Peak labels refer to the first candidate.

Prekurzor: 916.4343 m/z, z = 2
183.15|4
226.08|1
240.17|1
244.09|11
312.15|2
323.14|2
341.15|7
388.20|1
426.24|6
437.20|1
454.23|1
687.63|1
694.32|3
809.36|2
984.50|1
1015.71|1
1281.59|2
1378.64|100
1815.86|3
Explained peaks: 694.32 is y5, 809.36 is y6, 1281.59 is y10, 1378.64 is y11, 244.09 is b2, 341.15 is b3, 454.23 is b4, 226.08 is b2-H2O, 323.14 is b3-H2O, 437.20 is b4-NH3, 426.24 is a4
Peptide: ENPLPPEFVDYNNQR [0.90]
Modifications: none | Monoisotopic mass: 1830.8537 Da | Mass error: +0.2 ppm | Intensity explained: 90% | Bonds covered: 6 of 14 | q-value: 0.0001 | From protein: Tudor domain-containing protein 3 (Tdrd3, Q91W18) | Position in protein: 518-532 | Organism: Mus musculus

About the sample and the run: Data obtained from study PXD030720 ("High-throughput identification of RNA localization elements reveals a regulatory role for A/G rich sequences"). Organism of origin: Mus musculus. The digestion used trypsin. Which instrument? Q Exactive HF. Multiply charged fragments may be listed at their singly charged m/z, since the data were charge-deconvoluted.